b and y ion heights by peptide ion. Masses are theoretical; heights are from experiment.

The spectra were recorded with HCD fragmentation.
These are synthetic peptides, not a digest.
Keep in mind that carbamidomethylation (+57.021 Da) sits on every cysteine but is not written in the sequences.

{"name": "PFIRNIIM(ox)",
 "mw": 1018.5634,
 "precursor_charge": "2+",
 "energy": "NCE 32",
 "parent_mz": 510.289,
 "ions": [[166.053,999,"y1"],[245.128,200,"b2"],[279.137,210,"y2"],[314.682,150,"b5++"],[358.213,20,"b3"],[371.224,330,"b6++"],[427.766,40,"b7++"],[514.314,50,"b4"],[628.357,330,"b5"],[662.365,100,"y5"],[741.441,679,"b6"],[775.449,390,"y6"],[854.525,440,"b7"],[922.518,370,"y7"]]}

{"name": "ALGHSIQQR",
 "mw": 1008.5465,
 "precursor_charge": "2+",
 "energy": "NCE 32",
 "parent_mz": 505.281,
 "ions": [[175.119,90,"y1"],[185.128,120,"b2"],[242.150,50,"b3"],[303.178,70,"y2"],[379.209,120,"b4"],[384.709,549,"y6++"],[413.220,819,"y7++"],[431.236,190,"y3"],[466.241,130,"b5"],[469.762,270,"y8++"],[544.320,230,"y4"],[579.325,30,"b6"],[631.352,999,"y5"],[768.411,90,"y6"],[825.433,500,"y7"]]}

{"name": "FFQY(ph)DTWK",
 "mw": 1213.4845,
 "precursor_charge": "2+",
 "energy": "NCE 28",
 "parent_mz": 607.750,
 "ions": [[147.113,130,"y1"],[295.144,250,"b2"],[333.192,100,"y2"],[423.203,40,"b3"],[434.240,170,"y3"],[460.681,120,"y6++"],[534.215,509,"y7++"],[549.267,110,"y4"],[666.232,20,"b4"],[781.259,20,"b5"],[792.296,699,"y5"],[882.307,10,"b6"],[920.355,999,"y6"],[1067.423,350,"y7"]]}

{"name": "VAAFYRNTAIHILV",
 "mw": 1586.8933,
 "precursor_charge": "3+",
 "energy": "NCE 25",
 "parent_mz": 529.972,
 "ions": [[118.086,20,"y1"],[171.113,370,"b2"],[231.170,50,"y2"],[242.150,70,"b3"],[344.254,10,"y3"],[481.313,50,"y4"],[600.348,100,"y10++"],[622.830,100,"b11++"],[673.883,200,"y11++"],[679.372,60,"b12++"],[709.401,999,"y12++"],[735.914,40,"b13++"],[744.920,579,"y13++"],[1107.595,10,"b10"]]}

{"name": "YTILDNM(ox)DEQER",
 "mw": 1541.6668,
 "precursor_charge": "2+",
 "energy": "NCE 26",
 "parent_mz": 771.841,
 "ions": [[175.119,80,"y1"],[265.118,370,"b2"],[304.162,60,"y2"],[378.202,200,"b3"],[432.220,80,"y3"],[469.188,30,"y7++"],[491.286,70,"b4"],[526.701,30,"y8++"],[561.263,90,"y4"],[583.243,220,"y9++"],[606.313,50,"b5"],[639.785,420,"y10++"],[676.290,160,"y5"],[690.309,90,"y11++"],[720.356,10,"b6"],[823.325,110,"y6"],[867.392,20,"b7"],[937.368,370,"y7"],[1052.395,999,"y8"],[1165.479,769,"y9"],[1278.563,250,"y10"],[1379.611,30,"y11"]]}

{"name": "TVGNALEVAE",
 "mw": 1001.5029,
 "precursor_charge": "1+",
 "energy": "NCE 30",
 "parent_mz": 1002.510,
 "ions": [[201.123,482,"b2"],[219.098,253,"y2"],[372.188,471,"b4"],[443.225,999,"b5"],[556.309,574,"b6"],[685.352,723,"b7"],[784.420,299,"b8"]]}